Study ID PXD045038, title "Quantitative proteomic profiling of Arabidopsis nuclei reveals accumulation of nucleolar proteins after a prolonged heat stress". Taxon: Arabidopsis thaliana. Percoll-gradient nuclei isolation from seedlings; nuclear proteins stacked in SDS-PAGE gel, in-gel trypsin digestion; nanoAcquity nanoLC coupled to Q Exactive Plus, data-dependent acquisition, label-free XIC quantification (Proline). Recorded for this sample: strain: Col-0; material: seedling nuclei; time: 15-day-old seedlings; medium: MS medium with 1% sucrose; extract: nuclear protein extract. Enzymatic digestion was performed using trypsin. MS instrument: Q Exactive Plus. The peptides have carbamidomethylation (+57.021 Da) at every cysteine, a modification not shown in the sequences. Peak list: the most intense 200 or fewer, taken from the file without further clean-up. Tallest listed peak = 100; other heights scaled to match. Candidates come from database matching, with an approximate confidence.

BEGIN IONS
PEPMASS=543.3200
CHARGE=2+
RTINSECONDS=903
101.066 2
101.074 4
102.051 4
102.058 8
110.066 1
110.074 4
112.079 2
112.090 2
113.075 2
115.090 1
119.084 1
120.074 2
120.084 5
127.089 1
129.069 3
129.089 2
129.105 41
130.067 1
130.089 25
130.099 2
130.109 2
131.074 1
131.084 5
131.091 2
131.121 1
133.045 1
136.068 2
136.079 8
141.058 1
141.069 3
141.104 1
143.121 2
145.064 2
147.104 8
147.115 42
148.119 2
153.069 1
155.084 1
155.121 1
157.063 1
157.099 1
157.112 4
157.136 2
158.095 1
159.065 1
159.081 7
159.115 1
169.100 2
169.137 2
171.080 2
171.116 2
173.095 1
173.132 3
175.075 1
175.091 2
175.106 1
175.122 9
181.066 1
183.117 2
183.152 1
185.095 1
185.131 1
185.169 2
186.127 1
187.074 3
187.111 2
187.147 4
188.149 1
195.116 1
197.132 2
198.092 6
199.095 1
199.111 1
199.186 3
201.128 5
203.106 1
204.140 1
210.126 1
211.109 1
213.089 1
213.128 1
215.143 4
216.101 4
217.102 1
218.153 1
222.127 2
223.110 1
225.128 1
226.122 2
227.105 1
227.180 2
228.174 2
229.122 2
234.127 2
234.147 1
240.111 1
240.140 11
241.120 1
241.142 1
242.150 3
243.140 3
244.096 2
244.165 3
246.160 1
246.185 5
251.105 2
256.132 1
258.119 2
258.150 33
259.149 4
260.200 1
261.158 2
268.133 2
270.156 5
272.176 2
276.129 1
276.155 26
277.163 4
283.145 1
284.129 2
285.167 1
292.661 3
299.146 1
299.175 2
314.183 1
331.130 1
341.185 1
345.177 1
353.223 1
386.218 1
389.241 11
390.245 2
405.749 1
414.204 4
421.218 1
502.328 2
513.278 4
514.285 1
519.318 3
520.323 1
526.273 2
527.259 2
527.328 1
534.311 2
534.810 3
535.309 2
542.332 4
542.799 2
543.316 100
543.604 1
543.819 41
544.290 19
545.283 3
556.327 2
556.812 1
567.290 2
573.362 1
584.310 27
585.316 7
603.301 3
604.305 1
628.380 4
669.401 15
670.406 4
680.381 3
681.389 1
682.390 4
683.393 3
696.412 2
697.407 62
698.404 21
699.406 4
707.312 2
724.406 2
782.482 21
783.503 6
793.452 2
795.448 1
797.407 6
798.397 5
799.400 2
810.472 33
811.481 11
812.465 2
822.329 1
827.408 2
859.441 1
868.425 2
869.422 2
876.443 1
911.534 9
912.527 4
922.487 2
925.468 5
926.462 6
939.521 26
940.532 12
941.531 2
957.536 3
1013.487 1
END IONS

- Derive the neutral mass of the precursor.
  By the relation M = (m/z − 1.00728) × 2, M is 1084.625 Da.

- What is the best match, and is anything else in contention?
  RQEVAIIEK
Match probability: 99%

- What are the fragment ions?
  m/z 147.115: y1
m/z 276.155: y2
m/z 389.241: y3
m/z 502.328: y4
m/z 573.362: y5
m/z 285.167: b2
m/z 414.204: b3
m/z 513.278: b4
m/z 584.310: b5
m/z 292.661: b5^2
m/z 697.407: b6
m/z 810.472: b7
m/z 405.749: b7^2
m/z 939.521: b8
m/z 258.150: y2-H2O
m/z 556.327: y5-NH3
m/z 911.534: y8-H2O
m/z 567.290: b5-NH3
m/z 680.381: b6-NH3
m/z 793.452: b7-NH3
m/z 922.487: b8-NH3
m/z 386.218: a3
m/z 669.401: a6
m/z 534.311: prec-H2O^2
m/z 534.810: prec-NH3^2
m/z 543.316: prec^2
m/z 148.119: y1 M+1
m/z 390.245: y3 M+1
m/z 514.285: b4 M+1
m/z 535.309: prec-NH3^2 M+1
m/z 543.819: prec^2 M+1
m/z 585.316: b5 M+1
m/z 670.406: a6 M+1
m/z 681.389: b6-NH3 M+1
m/z 698.404: b6 M+1
m/z 699.406: b6 M+2
m/z 811.481: b7 M+1
m/z 940.532: b8 M+1
m/z 941.531: b8 M+2

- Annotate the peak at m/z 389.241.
  The peak at m/z 389.241 is y3: the last 3 residues (IEK), charge 1+.

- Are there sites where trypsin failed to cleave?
  The chain stayed uncut after R1, which makes 1.